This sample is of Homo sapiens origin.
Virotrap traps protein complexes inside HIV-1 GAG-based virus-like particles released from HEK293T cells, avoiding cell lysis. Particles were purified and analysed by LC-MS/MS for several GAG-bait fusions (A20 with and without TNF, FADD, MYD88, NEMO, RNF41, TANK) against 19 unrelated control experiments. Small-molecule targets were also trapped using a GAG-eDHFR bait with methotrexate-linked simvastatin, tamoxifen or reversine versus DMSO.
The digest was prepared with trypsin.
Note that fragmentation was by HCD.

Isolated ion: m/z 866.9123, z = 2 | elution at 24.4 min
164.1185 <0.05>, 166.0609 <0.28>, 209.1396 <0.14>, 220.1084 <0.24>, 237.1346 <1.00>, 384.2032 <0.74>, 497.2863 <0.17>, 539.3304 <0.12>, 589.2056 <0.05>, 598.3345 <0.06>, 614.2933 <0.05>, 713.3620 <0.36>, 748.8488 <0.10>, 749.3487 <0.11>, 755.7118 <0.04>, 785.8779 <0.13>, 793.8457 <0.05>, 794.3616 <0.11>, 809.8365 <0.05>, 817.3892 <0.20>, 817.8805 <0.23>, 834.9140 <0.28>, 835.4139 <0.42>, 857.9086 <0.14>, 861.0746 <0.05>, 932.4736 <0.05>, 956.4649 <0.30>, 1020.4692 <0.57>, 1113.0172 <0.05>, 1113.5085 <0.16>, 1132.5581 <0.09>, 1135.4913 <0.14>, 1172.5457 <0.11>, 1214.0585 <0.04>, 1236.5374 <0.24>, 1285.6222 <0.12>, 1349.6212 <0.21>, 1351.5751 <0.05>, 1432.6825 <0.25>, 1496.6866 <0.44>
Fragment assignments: 794.36 is y6, 1020.47 is y8 +PE, 1135.49 is y9 +D, 1236.54 is y10 +T, 1349.62 is y11 +L, 1496.69 is y12 +F, 748.85 is y12²⁺, 817.39 is y13²⁺ +H, 237.13 is b2 +VH, 384.20 is b3 +F, 497.29 is b4 +L, 598.33 is b5 +T, 713.36 is b6 +D, 956.46 is y8-CH4SO, 1172.55 is y10-CH4SO, 1285.62 is y11-CH4SO, 209.14 is a2, 834.91 is parent-CH4SO²⁺, 857.91 is parent-H2O²⁺, 749.35 is y12²⁺+i, 835.41 is parent-CH4SO²⁺+i
Match: VHFLTDPENEM(ox)KEK
Certainty: firm
Mods: oxidation on M11; Error: -2.2 ppm; Backbone bonds with an ion: 7 of 13; Protein's organism: Homo sapiens; Residues the ladder does not order: P7-E8, N9-K14